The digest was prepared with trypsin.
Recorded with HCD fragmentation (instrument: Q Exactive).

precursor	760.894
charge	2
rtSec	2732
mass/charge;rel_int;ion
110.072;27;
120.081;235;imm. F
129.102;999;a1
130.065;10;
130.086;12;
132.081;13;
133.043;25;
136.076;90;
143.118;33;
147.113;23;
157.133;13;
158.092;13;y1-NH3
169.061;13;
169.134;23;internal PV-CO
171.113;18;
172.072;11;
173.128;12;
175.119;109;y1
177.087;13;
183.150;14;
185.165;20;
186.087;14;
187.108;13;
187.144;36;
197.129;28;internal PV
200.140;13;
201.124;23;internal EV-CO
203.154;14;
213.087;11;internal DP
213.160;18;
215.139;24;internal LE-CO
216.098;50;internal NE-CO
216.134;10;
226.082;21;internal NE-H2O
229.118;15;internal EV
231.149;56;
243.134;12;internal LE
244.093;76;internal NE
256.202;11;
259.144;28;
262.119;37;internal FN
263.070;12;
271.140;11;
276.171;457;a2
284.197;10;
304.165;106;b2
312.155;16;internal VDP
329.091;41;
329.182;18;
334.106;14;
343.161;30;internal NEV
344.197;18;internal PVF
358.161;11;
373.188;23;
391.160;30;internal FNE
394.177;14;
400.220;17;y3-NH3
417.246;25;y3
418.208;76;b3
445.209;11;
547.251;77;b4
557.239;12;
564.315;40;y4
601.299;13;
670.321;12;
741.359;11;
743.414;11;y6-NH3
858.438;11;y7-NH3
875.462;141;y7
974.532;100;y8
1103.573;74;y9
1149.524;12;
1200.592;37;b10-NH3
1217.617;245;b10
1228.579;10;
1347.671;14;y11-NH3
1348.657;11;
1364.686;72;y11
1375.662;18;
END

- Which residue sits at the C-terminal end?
  Arginine, symbol R.

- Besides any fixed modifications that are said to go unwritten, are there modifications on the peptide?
  Yes, record carbamidomethylation on the N-terminus.

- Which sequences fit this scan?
  (cam)-VFNEVDPVFLER
Estimated probability: 90%

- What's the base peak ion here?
  Peak m/z 129.102 -> a1: the first residue (V), charge 1+, minus CO.